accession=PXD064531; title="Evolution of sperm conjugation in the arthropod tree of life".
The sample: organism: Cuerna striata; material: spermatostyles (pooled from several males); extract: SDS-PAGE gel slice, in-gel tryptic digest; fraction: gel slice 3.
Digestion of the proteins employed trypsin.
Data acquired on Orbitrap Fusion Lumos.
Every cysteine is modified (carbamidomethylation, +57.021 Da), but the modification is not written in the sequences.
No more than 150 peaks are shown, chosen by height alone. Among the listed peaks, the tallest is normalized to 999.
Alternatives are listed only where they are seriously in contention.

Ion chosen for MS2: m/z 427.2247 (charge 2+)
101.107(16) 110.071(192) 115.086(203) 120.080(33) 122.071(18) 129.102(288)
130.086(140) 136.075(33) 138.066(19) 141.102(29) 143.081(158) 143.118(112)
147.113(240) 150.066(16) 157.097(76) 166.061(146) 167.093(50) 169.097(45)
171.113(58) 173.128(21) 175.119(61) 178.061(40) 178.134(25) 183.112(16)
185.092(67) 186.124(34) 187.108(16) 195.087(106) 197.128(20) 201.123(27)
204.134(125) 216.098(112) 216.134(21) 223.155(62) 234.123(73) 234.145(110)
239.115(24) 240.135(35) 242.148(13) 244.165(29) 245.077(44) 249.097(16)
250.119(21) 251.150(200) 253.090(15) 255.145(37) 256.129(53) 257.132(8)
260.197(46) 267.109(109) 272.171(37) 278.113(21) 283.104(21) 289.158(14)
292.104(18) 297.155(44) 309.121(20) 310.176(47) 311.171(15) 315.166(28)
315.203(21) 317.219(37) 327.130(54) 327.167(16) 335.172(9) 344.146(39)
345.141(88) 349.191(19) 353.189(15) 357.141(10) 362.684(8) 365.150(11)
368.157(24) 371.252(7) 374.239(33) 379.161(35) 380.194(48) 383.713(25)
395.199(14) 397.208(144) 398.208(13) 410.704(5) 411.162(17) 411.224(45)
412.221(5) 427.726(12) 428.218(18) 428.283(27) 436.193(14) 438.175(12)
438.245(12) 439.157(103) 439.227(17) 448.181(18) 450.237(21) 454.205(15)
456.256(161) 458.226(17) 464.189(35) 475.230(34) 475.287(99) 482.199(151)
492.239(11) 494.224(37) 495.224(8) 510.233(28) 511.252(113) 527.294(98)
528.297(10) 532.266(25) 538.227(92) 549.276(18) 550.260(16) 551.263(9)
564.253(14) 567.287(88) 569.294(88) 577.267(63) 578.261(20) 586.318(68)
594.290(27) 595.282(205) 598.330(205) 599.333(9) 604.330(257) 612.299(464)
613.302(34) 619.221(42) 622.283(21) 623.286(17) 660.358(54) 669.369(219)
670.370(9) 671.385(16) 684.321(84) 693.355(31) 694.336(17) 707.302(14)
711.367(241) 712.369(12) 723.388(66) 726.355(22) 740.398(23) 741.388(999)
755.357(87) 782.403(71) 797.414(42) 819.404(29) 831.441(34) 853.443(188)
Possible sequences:
  AAVTNYSK [99%]
Chemical formula: C37H60N10O13; Calculated mass: 852.4341 Da; Share of listed intensity explained: 29%; Cleavages seen: 7 of 7; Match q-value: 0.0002; Stretches of unproven order: none
Matched peaks: 612.299 [y5]; 129.102 [y1-H2O]; 711.367 [y6]; 147.113 [y1]; 115.086 [a2]; 853.443 [p]; 143.081 [b2]; 397.208 [y3]; 130.086 [y1-NH3]; 511.252 [y4]; 234.145 [y2]; 782.403 [y7]; 256.129 [y4^2]; 297.155 [internal VTN-H2O]; 494.224 [y4-NH3]; 379.161 [internal TNY]; 613.302 [y5+i]; 136.075 [imm. Y]; 693.355 [y6-H2O]; 315.166 [internal VTN]; 594.290 [y5-H2O]; 216.134 [y2-H2O]; 694.336 [y6-NH3]; 439.227 [b5-H2O]; 101.107 [imm. K]; 398.208 [y3+i]; 242.148 [b3]; 712.369 [y6+i]; 495.224 [y4-NH3+i]
Looks chimeric with: IHETNLK, charge 2, m/z 427.74; its peaks: 251.150 [b2]; 260.197 [y2]; 374.239 [y3]; 380.194 [b3]; 475.287 [y4]; 595.282 [b5]; 604.330 [y5]; 741.388 [y6]